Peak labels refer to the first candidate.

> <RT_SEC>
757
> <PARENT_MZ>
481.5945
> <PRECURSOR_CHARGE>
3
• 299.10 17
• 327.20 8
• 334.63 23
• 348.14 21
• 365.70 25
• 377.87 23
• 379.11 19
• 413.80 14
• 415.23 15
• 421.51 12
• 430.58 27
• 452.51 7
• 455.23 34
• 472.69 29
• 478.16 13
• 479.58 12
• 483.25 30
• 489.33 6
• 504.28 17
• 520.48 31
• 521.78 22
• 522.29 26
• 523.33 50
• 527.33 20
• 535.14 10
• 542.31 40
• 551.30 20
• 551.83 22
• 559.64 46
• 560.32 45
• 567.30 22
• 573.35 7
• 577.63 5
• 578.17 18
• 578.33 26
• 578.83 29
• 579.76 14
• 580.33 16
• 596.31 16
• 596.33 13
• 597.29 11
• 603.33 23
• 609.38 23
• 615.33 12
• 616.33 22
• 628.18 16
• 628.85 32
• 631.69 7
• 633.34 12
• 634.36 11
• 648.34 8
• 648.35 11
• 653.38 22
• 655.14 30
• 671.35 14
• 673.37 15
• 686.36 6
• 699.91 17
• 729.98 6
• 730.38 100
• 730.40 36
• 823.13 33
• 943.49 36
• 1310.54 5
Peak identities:
730.38 y6
943.49 y8
628.85 y11 2+
578.33 y10 2+
522.29 y9 2+ isotope
365.70 y6 2+
521.78 y9 2+
504.28 y4
596.31 b6-H2O
415.23 y7 2+
615.33 y5-H2O
633.34 y5
648.35 y12-H2O 2+
597.29 b6-NH3
327.20 IVN internal
Leading candidate: EGTIVNVPEKNSR (prob. 99%)
Chemical formula: C60H103N19O22 | Theoretical neutral mass: 1441.7525 Da | Precursor mass error: +6.3 ppm | Explained intensity: 27% | Backbone bonds with an ion: 8 of 12 | Protein: ATP-dependent clpX-like chaperone, mitochondrial (Clpx, Q9JHS4) | Position in protein: 390-402 | Species: Mus musculus | Measured neutral mass: 1441.762 Da | Order taken from the database: E1-G2, K10-R13

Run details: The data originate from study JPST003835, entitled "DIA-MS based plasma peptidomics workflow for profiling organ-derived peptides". The sample analysed here came from Mus musculus. Sample details: material: liver; extract: endogenous peptide extract. Peptides analyzed as is, no protease digest. What were the spectra measured on? timsTOF HT.